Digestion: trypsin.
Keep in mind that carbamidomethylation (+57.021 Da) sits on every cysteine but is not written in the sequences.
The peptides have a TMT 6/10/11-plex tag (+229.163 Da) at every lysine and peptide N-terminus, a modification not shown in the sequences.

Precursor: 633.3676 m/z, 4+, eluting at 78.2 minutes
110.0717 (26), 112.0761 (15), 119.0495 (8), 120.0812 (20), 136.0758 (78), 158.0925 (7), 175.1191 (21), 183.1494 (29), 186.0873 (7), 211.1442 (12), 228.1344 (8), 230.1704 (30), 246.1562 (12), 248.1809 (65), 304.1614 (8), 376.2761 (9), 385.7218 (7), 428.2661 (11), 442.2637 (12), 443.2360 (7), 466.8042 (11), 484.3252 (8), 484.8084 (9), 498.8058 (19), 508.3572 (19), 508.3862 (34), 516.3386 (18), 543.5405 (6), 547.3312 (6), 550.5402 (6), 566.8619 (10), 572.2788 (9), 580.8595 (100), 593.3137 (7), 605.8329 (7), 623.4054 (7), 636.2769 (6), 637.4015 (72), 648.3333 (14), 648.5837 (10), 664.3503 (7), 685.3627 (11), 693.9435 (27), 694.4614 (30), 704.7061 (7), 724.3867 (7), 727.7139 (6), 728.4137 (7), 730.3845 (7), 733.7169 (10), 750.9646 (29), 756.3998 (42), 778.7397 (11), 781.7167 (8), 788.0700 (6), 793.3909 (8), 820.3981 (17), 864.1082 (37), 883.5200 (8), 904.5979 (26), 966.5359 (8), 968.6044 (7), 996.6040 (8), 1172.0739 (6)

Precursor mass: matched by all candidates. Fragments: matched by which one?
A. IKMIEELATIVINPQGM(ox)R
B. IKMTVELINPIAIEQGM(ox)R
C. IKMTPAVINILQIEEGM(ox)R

B, sequence IKMTVELINPIAIEQGM(ox)R. The matched b and y ions number 1 for A, 9 for B and 2 for C.

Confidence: 0.99
Peak identities: 580.86 = b6++; 637.40 = b7++; 756.40 = y7-CH4SO; 230.17 = whole tag; 750.96 = b9++; 693.94 = b8++; 175.12 = y1; 516.34 = b5++; 820.40 = y7; 466.80 = b4++; 685.36 = y6-CH4SO; 572.28 = y5-CH4SO; 966.54 = y9-CH4SO; 158.09 = y1-NH3; 443.24 = y4-CH4SO; 636.28 = y5
Likely co-fragmented peptide: RPAESLLPLPLPLVR (3+, m/z 634.07): 484.33 = y4; 694.46 = y6; 883.52 = b6; 904.60 = y8; 996.60 = b7